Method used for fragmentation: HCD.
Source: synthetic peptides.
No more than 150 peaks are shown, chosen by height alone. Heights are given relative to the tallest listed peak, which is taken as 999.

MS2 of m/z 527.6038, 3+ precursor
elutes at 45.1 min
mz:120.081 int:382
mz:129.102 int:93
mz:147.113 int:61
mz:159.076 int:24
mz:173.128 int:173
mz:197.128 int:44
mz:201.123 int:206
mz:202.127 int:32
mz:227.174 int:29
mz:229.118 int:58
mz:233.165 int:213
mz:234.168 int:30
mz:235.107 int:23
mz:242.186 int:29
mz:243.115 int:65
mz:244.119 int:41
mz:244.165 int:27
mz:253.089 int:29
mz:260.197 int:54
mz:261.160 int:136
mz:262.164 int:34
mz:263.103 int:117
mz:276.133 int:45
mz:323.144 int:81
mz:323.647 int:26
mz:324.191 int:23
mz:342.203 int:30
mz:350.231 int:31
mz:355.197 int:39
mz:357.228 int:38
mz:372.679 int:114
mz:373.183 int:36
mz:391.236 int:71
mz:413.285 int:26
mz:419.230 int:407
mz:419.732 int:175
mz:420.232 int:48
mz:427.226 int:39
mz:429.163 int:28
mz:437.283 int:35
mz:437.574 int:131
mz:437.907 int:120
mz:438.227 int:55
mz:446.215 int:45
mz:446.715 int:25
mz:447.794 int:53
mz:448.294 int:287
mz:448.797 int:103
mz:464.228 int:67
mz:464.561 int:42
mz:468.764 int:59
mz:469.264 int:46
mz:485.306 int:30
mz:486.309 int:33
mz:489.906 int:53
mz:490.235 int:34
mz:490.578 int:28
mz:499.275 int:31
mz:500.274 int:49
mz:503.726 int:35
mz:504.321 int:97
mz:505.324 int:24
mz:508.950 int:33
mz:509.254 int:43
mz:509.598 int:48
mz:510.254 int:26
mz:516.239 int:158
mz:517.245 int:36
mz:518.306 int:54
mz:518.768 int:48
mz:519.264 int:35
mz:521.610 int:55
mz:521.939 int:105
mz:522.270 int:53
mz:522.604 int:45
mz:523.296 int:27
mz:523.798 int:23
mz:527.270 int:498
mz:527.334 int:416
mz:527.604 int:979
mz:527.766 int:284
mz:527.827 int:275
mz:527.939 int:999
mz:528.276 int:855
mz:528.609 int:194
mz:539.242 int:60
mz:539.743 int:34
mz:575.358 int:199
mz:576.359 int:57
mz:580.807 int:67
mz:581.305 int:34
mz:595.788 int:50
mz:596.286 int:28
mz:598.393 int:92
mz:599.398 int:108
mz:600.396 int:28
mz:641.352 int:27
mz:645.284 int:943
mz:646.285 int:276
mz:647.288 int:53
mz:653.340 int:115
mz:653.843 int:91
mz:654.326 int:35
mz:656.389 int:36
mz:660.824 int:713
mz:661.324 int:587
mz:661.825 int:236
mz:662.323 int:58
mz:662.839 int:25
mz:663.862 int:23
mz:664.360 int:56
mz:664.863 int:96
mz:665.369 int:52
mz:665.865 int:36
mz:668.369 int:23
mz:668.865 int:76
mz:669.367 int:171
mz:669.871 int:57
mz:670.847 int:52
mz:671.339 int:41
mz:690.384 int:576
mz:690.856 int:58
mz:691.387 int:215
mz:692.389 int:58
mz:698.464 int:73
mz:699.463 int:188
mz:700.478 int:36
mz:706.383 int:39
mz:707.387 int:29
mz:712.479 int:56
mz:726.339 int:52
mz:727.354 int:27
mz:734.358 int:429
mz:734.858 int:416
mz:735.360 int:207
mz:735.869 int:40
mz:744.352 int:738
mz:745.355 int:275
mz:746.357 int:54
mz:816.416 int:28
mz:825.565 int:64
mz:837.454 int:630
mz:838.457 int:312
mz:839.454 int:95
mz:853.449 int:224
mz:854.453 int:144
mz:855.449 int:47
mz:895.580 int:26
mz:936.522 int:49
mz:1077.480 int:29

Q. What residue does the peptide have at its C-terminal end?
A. Residue: lysine (K).

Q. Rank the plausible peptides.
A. RETEEVFDALMLK - 0.99

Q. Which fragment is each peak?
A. 120.08: immonium F | 129.10: y1-H2O | 147.11: y1 | 201.12: internal EV-CO | 202.13: internal EV-CO M+1 | 229.12: internal EV | 235.11: internal FD-CO | 242.19: y2-H2O | 260.20: y2 | 263.10: internal FD | 323.14: b5++ | 323.65: b5++ M+1 | 372.68: b6++ | 373.18: b6++ M+1 | 391.24: y3 | 419.23: y7++ | 419.73: y7++ M+1 | 420.23: y7++ M+2 | 446.22: b7++ | 446.72: b7++ M+1 | 468.76: y8++ | 469.26: y8++ M+1 | 486.31: y4-H2O | 503.73: b8++ | 504.32: y4 | 505.32: y4 M+1 | 516.24: b4 | 517.25: b4 M+1 | 527.60: precursor+++ | 527.94: precursor+++ M+1 | 528.28: precursor+++ M+2 | 528.61: precursor+++ M+3 | 539.24: b9++ | 539.74: b9++ M+1 | 575.36: y5 | 576.36: y5 M+1 | 595.79: b10++ | 596.29: b10++ M+1 | 645.28: b5 | 646.29: b5 M+1 | 647.29: b5 M+2 | 690.38: y6 | 691.39: y6 M+1 | 692.39: y6 M+2 | 726.34: b6-H2O | 744.35: b6 | 745.36: b6 M+1 | 746.36: b6 M+2 | 837.45: y7 | 838.46: y7 M+1 | 839.45: y7 M+2 | 936.52: y8 | 1077.48: b9

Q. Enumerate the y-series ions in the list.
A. y1, y2, y3, y4, y5, y6, y7 and y8.